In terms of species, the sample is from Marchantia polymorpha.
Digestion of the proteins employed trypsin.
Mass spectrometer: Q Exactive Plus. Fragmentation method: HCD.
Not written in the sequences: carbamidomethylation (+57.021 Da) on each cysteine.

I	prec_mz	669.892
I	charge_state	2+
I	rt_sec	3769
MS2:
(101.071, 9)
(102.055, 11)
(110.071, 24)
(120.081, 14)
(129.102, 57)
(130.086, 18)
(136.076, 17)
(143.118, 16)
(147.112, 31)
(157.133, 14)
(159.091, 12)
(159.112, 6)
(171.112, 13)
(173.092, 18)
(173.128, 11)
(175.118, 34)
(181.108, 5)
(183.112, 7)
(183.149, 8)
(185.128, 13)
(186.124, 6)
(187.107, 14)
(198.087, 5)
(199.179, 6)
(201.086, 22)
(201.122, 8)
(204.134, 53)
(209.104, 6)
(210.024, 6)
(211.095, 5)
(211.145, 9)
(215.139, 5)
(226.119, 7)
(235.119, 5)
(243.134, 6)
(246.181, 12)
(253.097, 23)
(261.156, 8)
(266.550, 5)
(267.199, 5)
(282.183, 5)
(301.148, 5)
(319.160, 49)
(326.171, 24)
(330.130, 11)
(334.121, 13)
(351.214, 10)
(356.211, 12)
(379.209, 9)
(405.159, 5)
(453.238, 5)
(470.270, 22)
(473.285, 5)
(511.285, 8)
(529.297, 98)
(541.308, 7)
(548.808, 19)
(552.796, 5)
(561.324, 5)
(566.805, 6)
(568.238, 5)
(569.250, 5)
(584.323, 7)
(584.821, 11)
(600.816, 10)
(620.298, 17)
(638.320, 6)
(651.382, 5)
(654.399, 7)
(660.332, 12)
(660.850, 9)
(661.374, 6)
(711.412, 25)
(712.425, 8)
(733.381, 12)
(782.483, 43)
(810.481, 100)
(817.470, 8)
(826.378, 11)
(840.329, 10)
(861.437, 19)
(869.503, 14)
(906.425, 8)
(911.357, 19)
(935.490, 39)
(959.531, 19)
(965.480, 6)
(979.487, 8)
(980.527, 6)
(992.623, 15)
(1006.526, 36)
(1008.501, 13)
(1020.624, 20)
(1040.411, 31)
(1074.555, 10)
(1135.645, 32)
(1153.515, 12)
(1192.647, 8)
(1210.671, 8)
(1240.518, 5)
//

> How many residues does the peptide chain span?
The peptide has 13 residues.

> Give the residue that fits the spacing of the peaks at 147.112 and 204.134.
The gap is 57.022, which matches glycine (G), residue mass 57.021.

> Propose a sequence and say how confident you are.
RVVDALGVPIDGK [0.99]

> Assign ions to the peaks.
129.102 = y1-H2O; 130.086 = y1-NH3; 147.112 = y1; 186.124 = y2-H2O; 187.107 = y2-NH3; 204.134 = y2; 301.148 = y3-H2O; 319.160 = y3; 326.171 = PID internal; 356.211 = b7++; 470.270 = b4; 511.285 = y5-H2O; 529.297 = y5; 541.308 = b5; 661.374 = p-NH3++; 711.412 = b7; 782.483 = a8; 810.481 = b8; 869.503 = y9; 992.623 = a10; 1020.624 = b10; 1135.645 = b11